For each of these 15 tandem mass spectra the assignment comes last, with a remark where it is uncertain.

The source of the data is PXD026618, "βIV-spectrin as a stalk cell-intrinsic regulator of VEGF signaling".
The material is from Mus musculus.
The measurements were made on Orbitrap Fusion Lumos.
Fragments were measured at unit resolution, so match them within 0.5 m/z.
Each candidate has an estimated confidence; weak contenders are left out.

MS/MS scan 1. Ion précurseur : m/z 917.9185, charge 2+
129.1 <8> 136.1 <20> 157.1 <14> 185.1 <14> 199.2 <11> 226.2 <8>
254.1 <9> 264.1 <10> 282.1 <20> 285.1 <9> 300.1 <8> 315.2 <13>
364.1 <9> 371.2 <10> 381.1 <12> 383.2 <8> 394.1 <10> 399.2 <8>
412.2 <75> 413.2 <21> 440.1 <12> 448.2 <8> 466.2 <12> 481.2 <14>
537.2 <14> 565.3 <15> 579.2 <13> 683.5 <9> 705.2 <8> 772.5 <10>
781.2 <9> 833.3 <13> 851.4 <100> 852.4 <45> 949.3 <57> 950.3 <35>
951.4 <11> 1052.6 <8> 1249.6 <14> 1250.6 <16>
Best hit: SSQPSPTTVPASDS(+79.97)PPAK as its M+1 isotope, high
Share of listed intensity explained: 66% | From protein: MAP7 domain-containing protein 1 (Map7d1, A2AJI0)
Ions assigned: y1-H2O (129.1), b2-H2O (157.1), b3-H2O (285.1), y3 (315.2), b4-NH3 (383.2), y4-H2O (394.1), y4 (412.2), y4 isotope (413.2), y9-H2O²⁺ (466.2), y5-H3PO4 (481.2), y5 (579.2), y7 (781.2), y9-H3PO4 (851.4), y8 (852.4), y9 (949.3), y9 isotope (950.3), y13-H3PO4 (1249.6), y12 (1250.6)

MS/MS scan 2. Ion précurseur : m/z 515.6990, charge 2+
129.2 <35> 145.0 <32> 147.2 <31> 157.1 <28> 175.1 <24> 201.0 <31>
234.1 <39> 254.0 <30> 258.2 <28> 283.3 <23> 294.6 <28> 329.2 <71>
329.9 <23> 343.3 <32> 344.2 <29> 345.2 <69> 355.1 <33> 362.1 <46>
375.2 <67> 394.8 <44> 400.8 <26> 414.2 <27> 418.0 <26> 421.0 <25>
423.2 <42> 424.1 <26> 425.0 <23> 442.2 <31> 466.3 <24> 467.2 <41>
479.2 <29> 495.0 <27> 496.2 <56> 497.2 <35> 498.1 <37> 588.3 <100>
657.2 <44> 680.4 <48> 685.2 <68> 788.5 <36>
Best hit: SGMS(+79.97)PEQSK, high
Share of listed intensity explained: 38% | From protein: Serine/arginine repetitive matrix protein 2 (Srrm2, Q8BTI8)
Ions assigned: b2 (145.0), y1 (147.2), y2 (234.1), b3-H2O (258.2), y5²⁺ (294.6), y6-H3PO4²⁺ (329.2), y3 (362.1), y7-H3PO4²⁺ (394.8), y8-H3PO4²⁺ (423.2), b5-H3PO4 (442.2), precursor-H3PO4²⁺ (467.2), y5 (588.3), y6-H3PO4 (657.2)

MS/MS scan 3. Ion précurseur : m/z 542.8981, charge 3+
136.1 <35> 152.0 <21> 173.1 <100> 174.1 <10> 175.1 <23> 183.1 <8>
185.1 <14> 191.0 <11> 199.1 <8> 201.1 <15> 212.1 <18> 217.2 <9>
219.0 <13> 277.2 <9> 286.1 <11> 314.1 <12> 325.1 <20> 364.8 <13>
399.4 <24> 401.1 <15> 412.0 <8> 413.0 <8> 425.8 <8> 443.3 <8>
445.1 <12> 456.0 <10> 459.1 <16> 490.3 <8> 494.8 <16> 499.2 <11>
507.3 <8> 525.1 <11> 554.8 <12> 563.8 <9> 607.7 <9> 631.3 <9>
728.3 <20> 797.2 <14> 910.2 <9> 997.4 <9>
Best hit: SLDSESIS(+79.97)PGDFHR, high
Share of listed intensity explained: 45% | From protein: Rho GTPase-activating protein 29 (Arhgap29, Q8CGF1)
Ions assigned: a2 (173.1), y1 (175.1), b2-H2O (183.1), b2 (201.1), y6²⁺ (364.8), y7-H3PO4²⁺ (399.4), b8-H3PO4²⁺ (401.1), y3 (459.1), y9-H3PO4²⁺ or b9²⁺ (499.2), y10-H3PO4²⁺ (563.8), y5 (631.3), y6 (728.3), y9-H3PO4 (997.4)

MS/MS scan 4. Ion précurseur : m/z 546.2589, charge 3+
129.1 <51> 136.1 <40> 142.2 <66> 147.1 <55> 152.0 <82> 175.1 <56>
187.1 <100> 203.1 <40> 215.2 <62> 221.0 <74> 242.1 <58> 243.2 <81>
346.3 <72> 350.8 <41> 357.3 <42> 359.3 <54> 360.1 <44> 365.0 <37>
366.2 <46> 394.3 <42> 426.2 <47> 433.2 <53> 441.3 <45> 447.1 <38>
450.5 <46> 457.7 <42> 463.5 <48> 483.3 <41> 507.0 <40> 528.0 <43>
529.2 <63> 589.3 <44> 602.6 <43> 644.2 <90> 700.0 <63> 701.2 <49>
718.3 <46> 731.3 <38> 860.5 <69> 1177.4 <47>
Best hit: none found

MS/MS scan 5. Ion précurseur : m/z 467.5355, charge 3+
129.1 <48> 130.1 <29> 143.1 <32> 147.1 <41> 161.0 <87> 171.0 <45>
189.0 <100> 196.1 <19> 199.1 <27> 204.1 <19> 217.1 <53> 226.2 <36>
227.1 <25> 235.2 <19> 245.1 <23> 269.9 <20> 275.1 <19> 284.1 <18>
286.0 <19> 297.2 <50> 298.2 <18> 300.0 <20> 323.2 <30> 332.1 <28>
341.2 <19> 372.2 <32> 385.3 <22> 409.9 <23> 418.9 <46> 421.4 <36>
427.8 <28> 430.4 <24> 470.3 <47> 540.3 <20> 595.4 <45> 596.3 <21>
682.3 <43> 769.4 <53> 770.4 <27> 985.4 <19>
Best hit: TSEDTSSGS(+79.97)PPKK, high
Share of listed intensity explained: 35% | From protein: Apoptosis inhibitor 5 (Api5, O35841)
Ions assigned: y1-H2O (129.1), y1 (147.1), a2 (161.0), b2-H2O (171.0), b2 (189.0), y4²⁺ (235.2), y5-H3PO4²⁺ (269.9), y2 (275.1), b3-H2O (300.0), y3 (372.2), y8-H3PO4²⁺ (385.3), y10-H3PO4 (985.4)

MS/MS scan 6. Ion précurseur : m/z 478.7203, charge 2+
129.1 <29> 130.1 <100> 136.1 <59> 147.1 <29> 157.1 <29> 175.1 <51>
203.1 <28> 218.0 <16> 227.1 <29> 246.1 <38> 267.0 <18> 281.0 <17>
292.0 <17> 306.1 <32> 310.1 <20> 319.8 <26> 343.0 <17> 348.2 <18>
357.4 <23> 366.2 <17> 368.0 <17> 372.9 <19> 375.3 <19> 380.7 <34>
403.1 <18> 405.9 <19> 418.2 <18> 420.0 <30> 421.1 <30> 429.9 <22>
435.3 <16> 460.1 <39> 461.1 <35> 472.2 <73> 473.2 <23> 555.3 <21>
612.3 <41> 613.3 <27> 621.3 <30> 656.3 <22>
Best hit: TTTT(+79.97)PEVK, medium; TTT(+79.97)TPEVK, very low
Positional isomers that this scan does not fully resolve.
From protein: Microtubule-associated protein 1B (Map1b, P14873)
Ions assigned under the best match: y1-H2O (129.1), y1 (147.1), a2 (175.1), b2 (203.1), y2 (246.1), y3 (375.3), precursor-H3PO4²⁺ (429.9), y4 (472.2), y4 isotope (473.2), y5-H3PO4 (555.3), y6-H3PO4 (656.3)

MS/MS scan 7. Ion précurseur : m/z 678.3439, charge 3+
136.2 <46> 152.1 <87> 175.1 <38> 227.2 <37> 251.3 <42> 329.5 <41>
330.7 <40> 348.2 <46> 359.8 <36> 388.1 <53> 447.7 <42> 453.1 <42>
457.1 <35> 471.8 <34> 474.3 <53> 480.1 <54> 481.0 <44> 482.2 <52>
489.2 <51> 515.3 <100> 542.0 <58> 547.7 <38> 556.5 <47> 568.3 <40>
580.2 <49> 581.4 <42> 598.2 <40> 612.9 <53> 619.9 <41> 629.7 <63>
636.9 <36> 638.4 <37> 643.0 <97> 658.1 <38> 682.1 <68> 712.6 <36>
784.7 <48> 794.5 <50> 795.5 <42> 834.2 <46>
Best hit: unassigned

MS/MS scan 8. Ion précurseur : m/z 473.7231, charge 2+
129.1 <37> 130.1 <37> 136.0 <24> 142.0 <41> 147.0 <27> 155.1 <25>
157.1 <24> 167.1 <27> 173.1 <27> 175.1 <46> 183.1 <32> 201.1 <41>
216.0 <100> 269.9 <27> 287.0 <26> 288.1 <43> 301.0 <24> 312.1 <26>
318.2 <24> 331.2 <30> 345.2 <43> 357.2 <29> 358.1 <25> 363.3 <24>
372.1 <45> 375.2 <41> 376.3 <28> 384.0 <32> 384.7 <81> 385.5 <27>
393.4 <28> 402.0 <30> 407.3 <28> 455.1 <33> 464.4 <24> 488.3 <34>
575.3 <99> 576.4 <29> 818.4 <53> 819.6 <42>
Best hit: no reliable match

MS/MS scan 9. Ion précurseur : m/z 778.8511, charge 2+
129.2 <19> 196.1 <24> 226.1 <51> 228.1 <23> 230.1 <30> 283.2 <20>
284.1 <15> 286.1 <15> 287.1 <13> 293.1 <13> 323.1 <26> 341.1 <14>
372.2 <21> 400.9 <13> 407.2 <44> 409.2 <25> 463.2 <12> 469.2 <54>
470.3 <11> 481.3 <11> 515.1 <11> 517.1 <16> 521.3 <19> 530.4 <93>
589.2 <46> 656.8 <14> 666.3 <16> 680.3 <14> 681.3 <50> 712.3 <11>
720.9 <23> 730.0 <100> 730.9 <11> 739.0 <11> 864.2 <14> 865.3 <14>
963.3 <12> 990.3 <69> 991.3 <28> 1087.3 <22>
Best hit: unidentified

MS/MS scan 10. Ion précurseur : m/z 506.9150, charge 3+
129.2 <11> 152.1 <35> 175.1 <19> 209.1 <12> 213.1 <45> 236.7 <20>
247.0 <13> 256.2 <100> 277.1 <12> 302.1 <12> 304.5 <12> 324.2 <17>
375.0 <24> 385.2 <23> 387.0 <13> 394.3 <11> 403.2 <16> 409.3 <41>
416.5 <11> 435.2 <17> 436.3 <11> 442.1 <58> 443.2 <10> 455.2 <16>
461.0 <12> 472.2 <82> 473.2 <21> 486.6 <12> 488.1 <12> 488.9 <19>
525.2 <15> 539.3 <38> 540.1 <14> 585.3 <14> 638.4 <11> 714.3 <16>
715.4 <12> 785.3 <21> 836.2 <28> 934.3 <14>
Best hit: RSES(+79.97)PPAELPSLR, medium; RS(+79.97)ESPPAELPSLR, very low
Positional isomers that this scan does not fully resolve.
From protein: E3 ubiquitin-protein ligase TRIP12 (Trip12, G5E870)
Ions assigned under the best match: y1 (175.1), y4²⁺ (236.7), b7-H2O²⁺ (394.3), b7²⁺ (403.2), b4-H3PO4 or y8²⁺ (442.1), y4-NH3 (455.2), y4 (472.2), y4 isotope (473.2), b5-H3PO4 (539.3), y5 (585.3), y11²⁺ (638.4), y6 (714.3), y7 (785.3), b8-H3PO4 (836.2), b8 (934.3)

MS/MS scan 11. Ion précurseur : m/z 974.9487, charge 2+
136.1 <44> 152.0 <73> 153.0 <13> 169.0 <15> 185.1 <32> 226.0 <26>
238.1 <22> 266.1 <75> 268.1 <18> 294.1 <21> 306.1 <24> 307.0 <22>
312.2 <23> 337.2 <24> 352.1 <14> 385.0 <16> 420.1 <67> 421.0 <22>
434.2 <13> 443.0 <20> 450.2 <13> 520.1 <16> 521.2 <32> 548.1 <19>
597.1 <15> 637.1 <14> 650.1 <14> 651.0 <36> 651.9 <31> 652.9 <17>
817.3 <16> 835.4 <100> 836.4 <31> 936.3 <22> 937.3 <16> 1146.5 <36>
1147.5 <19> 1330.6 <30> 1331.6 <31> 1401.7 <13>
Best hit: unassigned

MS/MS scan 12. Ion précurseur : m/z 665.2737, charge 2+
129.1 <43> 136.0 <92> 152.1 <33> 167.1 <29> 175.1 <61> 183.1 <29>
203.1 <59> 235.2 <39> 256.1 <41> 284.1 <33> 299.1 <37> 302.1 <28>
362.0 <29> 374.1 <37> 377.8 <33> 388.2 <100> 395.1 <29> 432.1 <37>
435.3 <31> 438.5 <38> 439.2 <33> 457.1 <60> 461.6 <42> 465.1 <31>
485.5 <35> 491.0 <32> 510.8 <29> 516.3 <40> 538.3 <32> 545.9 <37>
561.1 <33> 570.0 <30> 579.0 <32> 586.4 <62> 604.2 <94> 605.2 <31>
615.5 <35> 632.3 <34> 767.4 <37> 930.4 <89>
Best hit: SDVYYFS(+79.97)PSGK, high
Share of listed intensity explained: 44% | From protein: Methyl-CpG-binding domain protein 2 (Mbd2, Q9Z2E1)
Ions assigned: y1-H2O (129.1), Imm-Y (136.0), a2 (175.1), b2 (203.1), b3-H2O (284.1), b3 (302.1), y4 (388.2), y5-H3PO4 (457.1), b4 (465.1), y6-H3PO4 (604.2), y6-H3PO4 isotope (605.2), y7-H3PO4 (767.4), y8-H3PO4 (930.4)

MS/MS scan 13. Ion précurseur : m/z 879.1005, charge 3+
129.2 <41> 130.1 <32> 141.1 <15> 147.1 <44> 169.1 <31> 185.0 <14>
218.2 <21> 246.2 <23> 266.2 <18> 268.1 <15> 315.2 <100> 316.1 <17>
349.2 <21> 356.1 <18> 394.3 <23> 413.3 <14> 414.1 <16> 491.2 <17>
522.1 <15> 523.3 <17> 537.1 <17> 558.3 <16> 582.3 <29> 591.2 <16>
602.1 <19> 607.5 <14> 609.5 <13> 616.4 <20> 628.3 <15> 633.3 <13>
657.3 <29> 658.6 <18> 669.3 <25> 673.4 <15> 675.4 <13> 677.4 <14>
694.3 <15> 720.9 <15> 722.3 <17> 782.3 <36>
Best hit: unassigned

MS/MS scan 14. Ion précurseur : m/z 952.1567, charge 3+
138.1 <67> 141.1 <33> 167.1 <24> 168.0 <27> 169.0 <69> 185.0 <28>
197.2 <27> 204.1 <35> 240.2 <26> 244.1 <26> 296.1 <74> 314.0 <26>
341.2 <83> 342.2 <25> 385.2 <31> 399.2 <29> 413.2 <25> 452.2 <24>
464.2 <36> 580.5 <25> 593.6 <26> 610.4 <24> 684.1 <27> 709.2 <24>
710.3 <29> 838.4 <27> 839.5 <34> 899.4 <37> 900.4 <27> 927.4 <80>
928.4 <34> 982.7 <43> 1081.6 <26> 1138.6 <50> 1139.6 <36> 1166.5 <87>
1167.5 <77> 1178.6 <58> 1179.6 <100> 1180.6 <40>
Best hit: unidentified

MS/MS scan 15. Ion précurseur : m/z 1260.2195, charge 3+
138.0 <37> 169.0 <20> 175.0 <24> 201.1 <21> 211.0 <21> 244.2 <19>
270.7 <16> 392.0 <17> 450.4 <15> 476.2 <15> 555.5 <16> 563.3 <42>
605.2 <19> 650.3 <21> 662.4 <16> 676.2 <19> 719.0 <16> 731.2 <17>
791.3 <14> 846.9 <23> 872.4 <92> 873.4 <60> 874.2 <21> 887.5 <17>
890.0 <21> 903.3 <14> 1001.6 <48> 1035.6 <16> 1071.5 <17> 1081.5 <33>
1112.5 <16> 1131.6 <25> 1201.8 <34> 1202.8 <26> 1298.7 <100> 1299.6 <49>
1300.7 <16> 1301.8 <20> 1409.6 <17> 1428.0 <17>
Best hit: not identified